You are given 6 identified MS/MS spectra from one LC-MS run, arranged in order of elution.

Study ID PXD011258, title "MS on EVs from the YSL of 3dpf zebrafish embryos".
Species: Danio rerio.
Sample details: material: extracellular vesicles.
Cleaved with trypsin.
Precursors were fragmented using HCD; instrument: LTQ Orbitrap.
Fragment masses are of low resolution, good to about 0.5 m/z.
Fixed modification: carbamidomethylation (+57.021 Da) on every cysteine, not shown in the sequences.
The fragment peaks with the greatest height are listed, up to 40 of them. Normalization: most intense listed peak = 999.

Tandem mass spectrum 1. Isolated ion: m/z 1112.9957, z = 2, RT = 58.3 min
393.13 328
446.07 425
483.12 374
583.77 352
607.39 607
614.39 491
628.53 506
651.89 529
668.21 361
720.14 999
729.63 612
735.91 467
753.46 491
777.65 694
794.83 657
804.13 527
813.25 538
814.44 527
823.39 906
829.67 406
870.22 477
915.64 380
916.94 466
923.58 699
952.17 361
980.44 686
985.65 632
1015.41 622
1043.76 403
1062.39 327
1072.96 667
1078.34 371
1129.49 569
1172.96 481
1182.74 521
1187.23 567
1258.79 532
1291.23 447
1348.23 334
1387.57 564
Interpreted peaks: y6+ 614.39, y11+ 1129.49, y12+ 1258.79, y13+ 1387.57
Suggested sequence: TYTNTEQEEGEESLGDAVPR 0.90

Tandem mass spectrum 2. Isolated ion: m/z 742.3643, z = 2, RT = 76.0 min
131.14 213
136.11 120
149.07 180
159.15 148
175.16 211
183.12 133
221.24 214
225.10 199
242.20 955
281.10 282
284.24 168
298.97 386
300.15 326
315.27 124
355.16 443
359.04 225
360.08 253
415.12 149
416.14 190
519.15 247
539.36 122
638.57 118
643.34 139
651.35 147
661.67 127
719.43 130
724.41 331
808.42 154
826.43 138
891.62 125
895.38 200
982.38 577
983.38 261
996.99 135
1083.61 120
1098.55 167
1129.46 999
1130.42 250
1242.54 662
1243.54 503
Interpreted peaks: y1+ 175.16, y3+ 359.04, y4+ 519.15, y7+ 808.42, y8+ 895.38, y9+ 982.38, y10+ 1129.46, y11+ 1242.54, b2+ 242.20, b3+ 355.16, b2-NH3+ 225.10, y9+ iso1 983.38, y10+ iso1 1130.42, y11+ iso1 1243.54
Suggested sequence: LQLFSSSSDCAIR 0.99

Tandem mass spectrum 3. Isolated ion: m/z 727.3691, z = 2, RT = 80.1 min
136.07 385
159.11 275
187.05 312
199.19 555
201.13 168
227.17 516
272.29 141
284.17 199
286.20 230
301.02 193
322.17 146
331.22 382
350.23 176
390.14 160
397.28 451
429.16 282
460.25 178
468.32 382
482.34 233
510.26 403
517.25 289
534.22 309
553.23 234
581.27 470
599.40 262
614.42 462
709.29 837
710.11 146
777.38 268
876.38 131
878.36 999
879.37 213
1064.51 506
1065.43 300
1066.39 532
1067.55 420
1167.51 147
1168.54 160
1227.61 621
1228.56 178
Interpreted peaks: y7+ 777.38, y8+ 878.36, y9+ 1064.51, y10+ 1227.61, y10++ 614.42, b2+ 227.17, b3+ 390.14, a2+ 199.19, Imm-Y 136.07, Imm-W 159.11, y8+ iso1 879.37, y9+ iso1 1065.43, y10+ iso1 1228.56
Suggested sequence: LIYWTTEDVASR 0.90

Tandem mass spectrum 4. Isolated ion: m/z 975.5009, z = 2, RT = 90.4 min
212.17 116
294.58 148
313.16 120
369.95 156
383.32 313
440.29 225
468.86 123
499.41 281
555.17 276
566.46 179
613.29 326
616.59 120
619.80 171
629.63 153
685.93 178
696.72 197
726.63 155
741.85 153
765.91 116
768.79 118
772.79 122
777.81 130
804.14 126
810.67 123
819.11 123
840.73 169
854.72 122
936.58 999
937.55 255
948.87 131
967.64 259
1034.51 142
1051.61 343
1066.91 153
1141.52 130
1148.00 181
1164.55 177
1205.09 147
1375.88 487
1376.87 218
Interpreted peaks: y4+ 499.41, y5+ 613.29, y6+ 726.63, y8+ 936.58, y9+ 1051.61, y10+ 1164.55, y12+ 1375.88, y9-NH3+ 1034.51, b3-H2O+ 212.17, y8+ iso1 937.55, y12+ iso1 1376.87
Suggested sequence: ASAETDPNLDPLLNPNIR 0.90

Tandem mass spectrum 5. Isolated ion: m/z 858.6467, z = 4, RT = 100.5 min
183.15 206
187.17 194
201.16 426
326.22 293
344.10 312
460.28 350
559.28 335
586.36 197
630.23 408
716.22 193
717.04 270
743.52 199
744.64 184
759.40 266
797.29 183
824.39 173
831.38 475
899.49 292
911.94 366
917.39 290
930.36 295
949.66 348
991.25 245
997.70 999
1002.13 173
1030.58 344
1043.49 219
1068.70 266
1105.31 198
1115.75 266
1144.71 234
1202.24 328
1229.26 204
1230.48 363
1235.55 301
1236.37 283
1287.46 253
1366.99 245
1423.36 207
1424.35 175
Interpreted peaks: y3++ 183.15, y8+ 930.36, y9+ 1043.49, y19++ 1115.75, y21++ 1229.26, y23++ 1366.99, y24++ 1423.36, y27+++ 1030.58, y28+++ 1068.70, b3+ 344.10, b3-H2O+ 326.22, a2+ 201.16, y5-NH3+ or a6+ 559.28
Suggested sequence: EVDVGSLCDNIEVDRESGDLWLGCHPNAFK 0.90

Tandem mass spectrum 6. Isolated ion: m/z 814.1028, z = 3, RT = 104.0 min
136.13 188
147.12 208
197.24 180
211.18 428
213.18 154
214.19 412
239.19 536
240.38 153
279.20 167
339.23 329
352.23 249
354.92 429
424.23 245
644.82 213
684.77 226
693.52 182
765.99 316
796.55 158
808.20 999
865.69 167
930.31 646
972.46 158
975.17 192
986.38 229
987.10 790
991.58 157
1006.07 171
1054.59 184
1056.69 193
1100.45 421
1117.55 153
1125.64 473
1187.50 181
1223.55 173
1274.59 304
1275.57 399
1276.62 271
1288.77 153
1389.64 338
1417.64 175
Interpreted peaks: y1+ 147.12, y11+ 1288.77, y11++ 644.82, y12+ 1417.64, y13++ 765.99, y15++ 865.69, y16++ 930.31, y17++ 986.38, y19++ 1100.45, b12++ 684.77, b17++ 991.58, y9-NH3+ 1056.69, b3-NH3+ 339.23, b6-H2O+ 693.52, a2+ 214.19, prec-H2O+++ 808.20
Suggested sequence: QINILEAQIESQKEELDQALK 0.90